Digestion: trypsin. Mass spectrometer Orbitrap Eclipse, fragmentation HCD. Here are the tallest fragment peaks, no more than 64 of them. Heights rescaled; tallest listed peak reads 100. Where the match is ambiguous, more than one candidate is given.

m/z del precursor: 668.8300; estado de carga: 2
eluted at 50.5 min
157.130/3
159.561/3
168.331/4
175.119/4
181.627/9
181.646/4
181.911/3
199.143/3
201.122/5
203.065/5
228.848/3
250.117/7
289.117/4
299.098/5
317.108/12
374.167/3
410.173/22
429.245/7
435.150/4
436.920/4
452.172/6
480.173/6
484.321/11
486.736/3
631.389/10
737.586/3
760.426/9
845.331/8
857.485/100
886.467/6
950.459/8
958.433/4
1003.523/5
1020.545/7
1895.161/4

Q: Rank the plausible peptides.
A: DSNYPEFPVLR
Reliability: 0.99
Lower-ranked matches: none in contention

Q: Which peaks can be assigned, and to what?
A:
175.119  y1
203.065  b2
299.098  b3-H2O
317.108  b3
374.167  int PEF
429.245  y7^2+
452.172  a4
480.173  b4
484.321  y4
631.389  y5
760.426  y6
857.485  y7
1003.523  y8-NH3
1020.545  y8

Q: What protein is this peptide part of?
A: V-type proton ATPase catalytic subunit A (VMA1, P17255), residues 927 to 937.